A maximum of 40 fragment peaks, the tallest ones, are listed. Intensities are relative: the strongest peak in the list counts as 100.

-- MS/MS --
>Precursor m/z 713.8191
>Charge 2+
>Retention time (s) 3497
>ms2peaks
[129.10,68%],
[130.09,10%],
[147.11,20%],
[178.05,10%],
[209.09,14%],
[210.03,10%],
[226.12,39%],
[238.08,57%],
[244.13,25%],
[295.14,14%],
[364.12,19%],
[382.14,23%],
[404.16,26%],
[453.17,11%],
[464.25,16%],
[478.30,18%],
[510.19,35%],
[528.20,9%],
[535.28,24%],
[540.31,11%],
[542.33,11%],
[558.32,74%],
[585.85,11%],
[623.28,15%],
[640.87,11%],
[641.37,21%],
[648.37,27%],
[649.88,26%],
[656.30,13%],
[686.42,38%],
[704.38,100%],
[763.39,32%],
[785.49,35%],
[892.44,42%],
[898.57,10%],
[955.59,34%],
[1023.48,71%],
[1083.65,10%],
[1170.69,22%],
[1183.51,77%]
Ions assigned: 464.25 (y4) | 535.28 (y5 +A) | 648.37 (y6 +L) | 763.39 (y7 +D) | 892.44 (y8 +E) | 1023.48 (y9 +M) | 1183.51 (y10 +C[Carbamidomethyl]) | 656.30 (y11^2 +K) | 244.13 (b2 +DK) | 404.16 (b3 +C[Carbamidomethyl]) | 226.12 (b2-H2O)
Peptide matches:
- DKC[Carbamidomethyl]MEDLASTTR, probability 99%
Monoisotopic mass: 1425.6228 Da; Precursor error: +0.6 ppm; Order not shown by the fragments: S9-R12

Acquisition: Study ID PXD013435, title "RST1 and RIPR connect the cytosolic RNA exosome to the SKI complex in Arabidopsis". The biological source of the sample is Arabidopsis thaliana. Co-immunoprecipitation proteomics in Arabidopsis flower buds to identify partners of the cytosolic RNA exosome. GFP-tagged RST1, RIPR, RRP41, RRP45B/CER7 and RRP45A were used as baits, compared with control IPs (wild type or free GFP with anti-GFP antibodies, and anti-HA IPs). Conditions of this sample: strain: Col-0; material: flower buds. The digest was prepared with trypsin. Acquisition instrument: Q Exactive.